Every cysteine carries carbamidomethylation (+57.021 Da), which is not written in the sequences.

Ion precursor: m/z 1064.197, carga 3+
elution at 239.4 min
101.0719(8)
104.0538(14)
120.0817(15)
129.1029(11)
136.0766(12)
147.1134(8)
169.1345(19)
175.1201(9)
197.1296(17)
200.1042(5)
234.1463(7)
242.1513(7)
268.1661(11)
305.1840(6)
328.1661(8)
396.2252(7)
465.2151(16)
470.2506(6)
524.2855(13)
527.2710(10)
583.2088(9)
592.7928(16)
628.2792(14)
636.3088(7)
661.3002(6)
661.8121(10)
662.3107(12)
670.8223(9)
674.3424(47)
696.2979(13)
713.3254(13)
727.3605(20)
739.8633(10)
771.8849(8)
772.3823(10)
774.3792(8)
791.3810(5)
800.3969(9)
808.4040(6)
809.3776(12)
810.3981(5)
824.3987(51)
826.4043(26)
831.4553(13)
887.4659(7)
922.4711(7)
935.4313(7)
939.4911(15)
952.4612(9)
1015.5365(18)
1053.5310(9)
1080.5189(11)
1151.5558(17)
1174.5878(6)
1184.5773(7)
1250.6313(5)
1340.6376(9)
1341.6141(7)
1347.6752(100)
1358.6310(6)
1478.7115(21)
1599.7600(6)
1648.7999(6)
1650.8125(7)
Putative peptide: QNGGEGGIIINMSSLAGLMPVAQQPVYCASK
Match probability: 90%
Runners-up: -
Modifications: only the fixed ones
Bonds covered: 18 of 30
Protein match: 15-hydroxyprostaglandin dehydrogenase [NAD(+)] (HPGD, P15428)
Location: 125-155
Taxon: Homo sapiens
Neutral mass: 3189.569 Da
Assigned peaks: a1 (101.0719), imm M (104.0538), y1-H2O (129.1029), imm Y (136.0766), y1 (147.1134), int(PV-CO) (169.1345), int(PV) (197.1296), int(AQ) (200.1042), y2 (234.1463), int(LAG) (242.1513), int(PVA) (268.1661), y3 (305.1840), int(PVAQ) (396.2252), y4 (465.2151), int(PVAQQ) (524.2855), b7-NH3 (583.2088), y5 (628.2792), y12++ (674.3424), b8-NH3 (696.2979), b8 (713.3254), y13++ (739.8633), b9-H2O (808.4040), b9-NH3 (809.3776), y7 (824.3987), b9 (826.4043), b10-NH3 (922.4711), y8-NH3 (935.4313), b10 (939.4911), y8 (952.4612), b11 (1053.5310), y9 (1080.5189), y10 (1151.5558), y22-NH3++ (1174.5878), b12 (1184.5773), y11 (1250.6313), b14-H2O (1340.6376), b14-NH3 (1341.6141), y12 (1347.6752), b14 (1358.6310), y13 (1478.7115)

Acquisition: Sample origin: Homo sapiens. Sample conditions: material: cell line; clinical group: cervical cancer; strain: ME180. The sample was digested using trypsin. Note that fragmentation was by HCD.